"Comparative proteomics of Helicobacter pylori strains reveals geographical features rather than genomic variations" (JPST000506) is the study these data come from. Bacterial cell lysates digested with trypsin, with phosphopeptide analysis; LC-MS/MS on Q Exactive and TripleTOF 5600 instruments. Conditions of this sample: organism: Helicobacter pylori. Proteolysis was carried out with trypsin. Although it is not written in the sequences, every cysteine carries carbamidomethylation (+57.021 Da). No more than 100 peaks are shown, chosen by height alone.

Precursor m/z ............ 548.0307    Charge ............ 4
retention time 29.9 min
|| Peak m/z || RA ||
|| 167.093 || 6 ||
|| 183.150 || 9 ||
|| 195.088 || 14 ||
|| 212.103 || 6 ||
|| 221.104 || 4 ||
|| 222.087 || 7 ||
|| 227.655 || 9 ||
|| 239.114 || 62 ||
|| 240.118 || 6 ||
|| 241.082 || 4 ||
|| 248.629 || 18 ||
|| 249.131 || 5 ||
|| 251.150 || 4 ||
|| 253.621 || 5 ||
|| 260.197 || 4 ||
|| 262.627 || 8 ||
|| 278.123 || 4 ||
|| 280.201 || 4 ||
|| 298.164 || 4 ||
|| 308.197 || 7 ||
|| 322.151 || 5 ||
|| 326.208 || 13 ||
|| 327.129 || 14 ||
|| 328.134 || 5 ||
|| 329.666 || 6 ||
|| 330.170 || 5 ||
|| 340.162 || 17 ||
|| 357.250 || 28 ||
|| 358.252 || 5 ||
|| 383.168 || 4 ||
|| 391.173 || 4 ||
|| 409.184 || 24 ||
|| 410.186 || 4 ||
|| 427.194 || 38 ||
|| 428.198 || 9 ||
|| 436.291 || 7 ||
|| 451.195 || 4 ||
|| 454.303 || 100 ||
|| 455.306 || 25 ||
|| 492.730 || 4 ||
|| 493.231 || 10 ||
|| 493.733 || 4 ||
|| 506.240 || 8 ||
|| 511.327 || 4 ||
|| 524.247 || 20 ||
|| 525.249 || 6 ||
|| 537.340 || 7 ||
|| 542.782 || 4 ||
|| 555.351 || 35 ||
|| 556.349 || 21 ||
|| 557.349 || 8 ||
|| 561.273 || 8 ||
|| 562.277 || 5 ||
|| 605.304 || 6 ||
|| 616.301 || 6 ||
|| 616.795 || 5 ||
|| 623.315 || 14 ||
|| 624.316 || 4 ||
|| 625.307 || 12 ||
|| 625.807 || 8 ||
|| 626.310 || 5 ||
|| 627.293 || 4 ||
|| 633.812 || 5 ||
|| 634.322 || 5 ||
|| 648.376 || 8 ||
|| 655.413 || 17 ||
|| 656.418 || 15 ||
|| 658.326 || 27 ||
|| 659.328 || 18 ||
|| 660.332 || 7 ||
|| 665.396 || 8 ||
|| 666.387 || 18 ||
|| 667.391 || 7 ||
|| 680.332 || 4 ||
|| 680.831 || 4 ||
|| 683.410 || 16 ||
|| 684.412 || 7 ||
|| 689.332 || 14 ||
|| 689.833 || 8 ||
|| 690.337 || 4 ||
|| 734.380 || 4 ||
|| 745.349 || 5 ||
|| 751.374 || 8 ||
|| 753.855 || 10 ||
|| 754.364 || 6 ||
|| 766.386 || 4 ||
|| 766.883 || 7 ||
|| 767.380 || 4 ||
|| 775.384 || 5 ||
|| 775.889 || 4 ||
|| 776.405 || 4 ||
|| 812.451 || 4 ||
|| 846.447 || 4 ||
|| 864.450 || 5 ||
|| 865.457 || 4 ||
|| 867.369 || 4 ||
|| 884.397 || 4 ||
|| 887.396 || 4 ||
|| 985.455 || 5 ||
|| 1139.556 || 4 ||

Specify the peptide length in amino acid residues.
19 residues.

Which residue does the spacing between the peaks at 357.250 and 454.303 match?
The gap is 97.053, which matches proline (P), residue mass 97.053.

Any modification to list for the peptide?
Yes, the peptide bears oxidation on M11.

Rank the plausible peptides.
  THTSPVQIHTM(ox)QEQTPPIK (prob. 99%)

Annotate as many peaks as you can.
454.303 (y4), 239.114 (b2), 427.194 (b4), 555.351 (y5), 357.250 (y3), 455.306 (y4 13C), 409.184 (b4-H2O), 524.247 (b5), 666.387 (y6-NH3), 340.162 (b3), 683.410 (y6), 623.315 (b6), 689.332 (b12++), 625.307 (b11++), 753.855 (b13++), 227.655 (y4++), 428.198 (b4 13C), 689.833 (b12++ 13C), 506.240 (b5-H2O), 665.396 (y6-H2O), 625.807 (b11++ 13C), 751.374 (b7), 262.627 (b5++), 308.197 (internal-PPI), 667.391 (y6-NH3 13C), 537.340 (y5-H2O), 684.412 (y6 13C), 436.291 (y4-H2O), 605.304 (b6-H2O), 616.301 (b11-H2O++), 240.118 (b2 13C), 525.249 (b5 13C), 775.384 (y13-NH3++), 358.252 (y3 13C), 616.795 (b11-NH3++), 322.151 (b3-H2O), 626.310 (b11++ 13C2), 864.450 (b8), 253.621 (b5-H2O++), 690.337 (b12++ 13C2), 775.889 (y13-NH3++ 13C), 260.197 (y2), 812.451 (y7), 680.831 (b12-H2O++ 13C), 865.457 (b8 13C), 624.316 (b6 13C), 221.104 (b2-H2O), 251.150 (internal-IH), 846.447 (b8-H2O), 680.332 (b12-H2O++), 410.186 (b4-H2O 13C), 542.782 (b10-H2O++)
Looks chimeric with: KGSVIAVPNDPSNQGR/3 at m/z 546.96, with 556.349 (b6), 561.273 (y5), 655.413 (b7), 658.326 (y6), 887.396 (y8)